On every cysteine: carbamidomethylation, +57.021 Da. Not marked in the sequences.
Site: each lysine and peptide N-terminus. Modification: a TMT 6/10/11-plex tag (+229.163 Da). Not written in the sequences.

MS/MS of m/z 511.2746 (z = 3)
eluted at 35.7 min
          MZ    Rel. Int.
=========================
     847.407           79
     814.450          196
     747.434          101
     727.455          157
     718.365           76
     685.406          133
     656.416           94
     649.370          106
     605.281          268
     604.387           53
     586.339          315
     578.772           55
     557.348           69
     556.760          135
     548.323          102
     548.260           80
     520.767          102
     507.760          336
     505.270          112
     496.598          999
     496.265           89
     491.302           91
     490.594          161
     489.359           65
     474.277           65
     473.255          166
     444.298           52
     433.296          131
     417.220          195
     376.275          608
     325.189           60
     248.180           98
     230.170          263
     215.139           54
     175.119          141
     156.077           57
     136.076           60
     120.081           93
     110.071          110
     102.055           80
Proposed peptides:
1) DQLVELGMGANR (secure, 99%)
Chemical formula: C61[13C]4H111N18[15N]O21S
Theoretical neutral mass: 1530.8027 Da
Explained intensity: 34%
Bonds covered: 8 of 11
From protein: Glycosyltransferase family 4 protein (E8L03_20220, A0ABX6NN27)
Protein's organism: Oceanidesulfovibrio marinus
Neutral mass: 1530.802 Da
Ions assigned: 175.119 y1 +R, 417.220 y4 +GAN, 548.260 y5 +M, 605.281 y6 +G, 718.365 y7 +L, 847.407 y8 +E, 473.255 b2 +DQ, 586.339 b3 +L, 685.406 b4 +V, 814.450 b5 +E, 505.270 precursor-H2O+++, 102.055 Imm-E, 230.170 whole tag

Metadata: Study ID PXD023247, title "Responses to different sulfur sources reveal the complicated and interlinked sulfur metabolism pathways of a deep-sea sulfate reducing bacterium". This one is from Oceanidesulfovibrio marinus. Experimental condition: run type: fraction series; strain: CS1; material: cells. Enzyme: trypsin. MS instrument: Q Exactive Plus | fragmentation: HCD.